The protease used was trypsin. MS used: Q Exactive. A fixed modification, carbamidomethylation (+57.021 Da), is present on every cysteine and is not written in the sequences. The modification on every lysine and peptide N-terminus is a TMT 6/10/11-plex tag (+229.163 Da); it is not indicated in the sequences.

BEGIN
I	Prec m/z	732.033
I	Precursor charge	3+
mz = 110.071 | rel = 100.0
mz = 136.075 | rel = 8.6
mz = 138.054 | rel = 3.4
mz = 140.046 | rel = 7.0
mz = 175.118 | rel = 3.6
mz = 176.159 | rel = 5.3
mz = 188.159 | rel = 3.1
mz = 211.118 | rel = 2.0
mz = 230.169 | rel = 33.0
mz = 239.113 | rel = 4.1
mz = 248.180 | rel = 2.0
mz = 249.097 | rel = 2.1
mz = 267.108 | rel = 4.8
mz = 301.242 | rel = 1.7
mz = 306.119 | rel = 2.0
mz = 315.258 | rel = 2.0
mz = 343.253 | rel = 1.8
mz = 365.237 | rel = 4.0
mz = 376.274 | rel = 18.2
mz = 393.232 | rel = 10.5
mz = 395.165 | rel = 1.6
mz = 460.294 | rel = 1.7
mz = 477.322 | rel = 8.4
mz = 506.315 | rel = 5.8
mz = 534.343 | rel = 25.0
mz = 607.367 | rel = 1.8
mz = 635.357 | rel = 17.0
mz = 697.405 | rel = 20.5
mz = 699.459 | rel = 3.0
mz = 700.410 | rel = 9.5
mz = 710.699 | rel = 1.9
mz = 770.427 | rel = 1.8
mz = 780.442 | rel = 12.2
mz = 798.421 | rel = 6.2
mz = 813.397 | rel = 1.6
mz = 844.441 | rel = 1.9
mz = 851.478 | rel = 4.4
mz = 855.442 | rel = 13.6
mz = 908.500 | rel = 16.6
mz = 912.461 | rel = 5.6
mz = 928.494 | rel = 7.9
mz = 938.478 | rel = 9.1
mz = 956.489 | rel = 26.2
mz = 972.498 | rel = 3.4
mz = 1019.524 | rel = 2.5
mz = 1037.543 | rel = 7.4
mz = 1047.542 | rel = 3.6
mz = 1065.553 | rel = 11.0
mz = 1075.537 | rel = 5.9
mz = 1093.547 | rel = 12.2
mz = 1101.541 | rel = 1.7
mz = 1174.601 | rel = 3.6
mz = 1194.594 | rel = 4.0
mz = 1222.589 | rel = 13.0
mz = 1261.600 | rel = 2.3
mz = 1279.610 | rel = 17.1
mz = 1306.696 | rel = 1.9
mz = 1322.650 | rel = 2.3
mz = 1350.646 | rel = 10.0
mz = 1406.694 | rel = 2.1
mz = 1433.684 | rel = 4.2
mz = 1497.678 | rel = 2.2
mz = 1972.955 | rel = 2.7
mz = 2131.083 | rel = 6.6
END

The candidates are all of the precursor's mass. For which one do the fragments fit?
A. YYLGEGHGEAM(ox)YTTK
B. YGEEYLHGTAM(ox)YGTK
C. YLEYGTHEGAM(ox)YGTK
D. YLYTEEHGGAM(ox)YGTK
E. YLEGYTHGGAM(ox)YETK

C = YLEYGTHEGAM(ox)YGTK. Count of matched b and y ions: 5 for A, 9 for B, 18 for C, 13 for D and 9 for E.

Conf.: secure
Identified fragments:
376.274: y1
477.322: y2
534.343: y3
697.405: y4
844.441: y5
972.498: y7
1101.541: y8
393.232: b1
506.315: b2
635.357: b3
798.421: b4
855.442: b5
956.489: b6
1093.547: b7
1222.589: b8
1279.610: b9
1350.646: b10
1497.678: b11
460.294: y2-NH3
780.442: y5-CH4SO
851.478: y6-CH4SO
908.500: y7-CH4SO
1037.543: y8-CH4SO
1174.601: y9-CH4SO
938.478: b6-H2O
1075.537: b7-H2O
1261.600: b9-H2O
1433.684: b11-CH4SO
365.237: a1
607.367: a3
770.427: a4
928.494: a6
1065.553: a7
1194.594: a8
1322.650: a10
710.699: precursor-CH4SO 3+
211.118: internal-TH-CO
239.113: internal-TH
249.097: internal-HE-H2O
267.108: internal-HE
395.165: internal-HEGA
110.071: imm. H
136.075: imm. Y
230.169: intact tag